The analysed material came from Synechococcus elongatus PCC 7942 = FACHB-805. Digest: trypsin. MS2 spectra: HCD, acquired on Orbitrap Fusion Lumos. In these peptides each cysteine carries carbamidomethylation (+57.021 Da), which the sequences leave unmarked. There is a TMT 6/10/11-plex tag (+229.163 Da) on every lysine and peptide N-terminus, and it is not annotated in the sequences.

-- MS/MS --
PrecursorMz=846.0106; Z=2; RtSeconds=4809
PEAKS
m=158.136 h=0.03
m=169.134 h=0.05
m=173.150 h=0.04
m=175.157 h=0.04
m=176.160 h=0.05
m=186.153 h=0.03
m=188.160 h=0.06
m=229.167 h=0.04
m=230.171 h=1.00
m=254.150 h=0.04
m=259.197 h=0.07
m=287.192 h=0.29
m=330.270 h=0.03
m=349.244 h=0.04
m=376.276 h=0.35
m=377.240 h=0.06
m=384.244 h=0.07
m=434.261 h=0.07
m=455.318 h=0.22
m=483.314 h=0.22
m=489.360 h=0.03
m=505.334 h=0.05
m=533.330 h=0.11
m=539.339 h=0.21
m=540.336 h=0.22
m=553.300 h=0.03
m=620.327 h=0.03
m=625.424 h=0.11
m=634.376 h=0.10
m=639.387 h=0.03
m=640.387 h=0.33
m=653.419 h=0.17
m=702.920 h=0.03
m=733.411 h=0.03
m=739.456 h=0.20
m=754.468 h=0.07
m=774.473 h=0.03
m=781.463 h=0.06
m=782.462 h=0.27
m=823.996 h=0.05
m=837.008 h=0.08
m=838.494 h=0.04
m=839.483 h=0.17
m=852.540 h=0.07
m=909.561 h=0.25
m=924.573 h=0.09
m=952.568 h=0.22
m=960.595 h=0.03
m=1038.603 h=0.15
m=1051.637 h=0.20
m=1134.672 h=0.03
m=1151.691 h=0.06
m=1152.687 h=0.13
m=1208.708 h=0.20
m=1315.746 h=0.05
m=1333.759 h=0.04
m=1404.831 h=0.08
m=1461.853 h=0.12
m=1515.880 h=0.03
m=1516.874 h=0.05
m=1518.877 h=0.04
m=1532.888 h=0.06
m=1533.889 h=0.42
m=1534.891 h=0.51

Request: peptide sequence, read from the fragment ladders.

The 2+ precursor ion, m/z 846.0106, has neutral mass 1690.007 Da.

y ions: C-terminus first, starting mass water plus a proton (19.018):
y1 376.276: +357.258 = K(+229.16)
y2 539.339: +163.063 = Y
y3 640.387: +101.048 = T
y4 739.456: +99.069 = V
y5 852.540: +113.084 = L/I
y6 909.561: +57.021 = G
y7 1038.603: +129.042 = E
y8 1151.691: +113.088 = L/I
y9 1208.708: +57.017 = G
y11 1404.831: +196.123 = maybe P + V; order not shown
Gap between the last y ion and the whole peptide (MH+): 286.18 = G with the terminal +229.16

b series | from N-terminus | start H+ (1.007):
b1 287.192: +286.185 = G with the terminal +229.16
b2 384.244: +97.052 = P
b3 483.314: +99.070 = V
b4 540.336: +57.022 = G
b5 653.419: +113.083 = L/I
b6 782.462: +129.043 = E
b7 839.483: +57.021 = G
b8 952.568: +113.085 = L/I
b9 1051.637: +99.069 = V
b10 1152.687: +101.050 = T
b11 1315.746: +163.059 = Y
Between the last b ion and the whole peptide (MH+ - H2O): 357.26 = K(+229.16)

The match is the peptide GPVGLEGLVTYK. Its calculated mass is 1690.007 Da. The masses do not tell L from I, so that choice is not read from the ladders.

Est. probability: 99%
Fragment matches: y1 = 376.276, y2 = 539.339, y3 = 640.387, y4 = 739.456, y5 = 852.540, y6 = 909.561, y7 = 1038.603, y8 = 1151.691, y9 = 1208.708, y11 = 1404.831, y11^2 = 702.920, b1 = 287.192, b2 = 384.244, b3 = 483.314, b4 = 540.336, b5 = 653.419, b6 = 782.462, b7 = 839.483, b8 = 952.568, b9 = 1051.637, b10 = 1152.687, b11 = 1315.746, b10-H2O = 1134.672, a1 = 259.197, a3 = 455.318, a5 = 625.424, a6 = 754.468, a8 = 924.573, parent-H2O^2 = 837.008, int. PVG = 254.150, int. PVGLEG = 553.300, tag ion = 230.171